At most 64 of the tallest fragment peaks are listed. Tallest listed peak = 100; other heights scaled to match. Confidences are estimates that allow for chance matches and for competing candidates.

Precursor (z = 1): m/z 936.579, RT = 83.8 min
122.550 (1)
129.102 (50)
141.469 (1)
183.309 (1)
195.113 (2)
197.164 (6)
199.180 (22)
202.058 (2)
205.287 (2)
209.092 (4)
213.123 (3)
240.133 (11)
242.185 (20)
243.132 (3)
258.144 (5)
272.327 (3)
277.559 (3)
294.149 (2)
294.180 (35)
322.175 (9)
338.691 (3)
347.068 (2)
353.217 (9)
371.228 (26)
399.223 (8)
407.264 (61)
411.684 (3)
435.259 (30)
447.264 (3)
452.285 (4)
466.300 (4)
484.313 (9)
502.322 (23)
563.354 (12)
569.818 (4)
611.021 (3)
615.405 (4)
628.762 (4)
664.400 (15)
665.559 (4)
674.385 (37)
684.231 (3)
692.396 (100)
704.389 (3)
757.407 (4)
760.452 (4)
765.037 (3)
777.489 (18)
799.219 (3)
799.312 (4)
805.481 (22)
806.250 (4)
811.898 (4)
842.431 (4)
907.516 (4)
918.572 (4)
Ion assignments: [(502.322, "y4"), (615.405, "y5"), (209.092, "b2"), (322.175, "b3"), (435.259, "b4"), (563.354, "b5"), (692.396, "b6"), (805.481, "b7"), (484.313, "y4-H2O"), (674.385, "b6-H2O"), (294.180, "a3"), (407.264, "a4"), (664.400, "a6"), (777.489, "a7"), (918.572, "p-H2O"), (240.133, "int(KE-H2O)"), (242.185, "int(IK)"), (243.132, "int(EI)"), (258.144, "int(KE)"), (353.217, "int(IKE-H2O)"), (371.228, "int(IKE)")]
Call: [-17.0265]-QPIIKEIL
P(correct): 99%
Chemical formula: C45H77N9O12
Calculated mass: 935.5692 Da
Intensity explained: 72%
Cleavages seen: 6 of 7
Observed mass: 935.572 Da
Order not shown by the fragments: Q1-P2

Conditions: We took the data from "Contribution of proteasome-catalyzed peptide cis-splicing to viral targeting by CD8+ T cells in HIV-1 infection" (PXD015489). The sample was taken from Homo sapiens. Sample conditions: strain: C8166; material: T cell line cells; treatment: HIV-1 IIIB infection; extract: HLA class I-bound peptides (W6/32 immunoprecipitation). The experiment did not involve protease digestion of the sample. MS instrument: Orbitrap Fusion Lumos.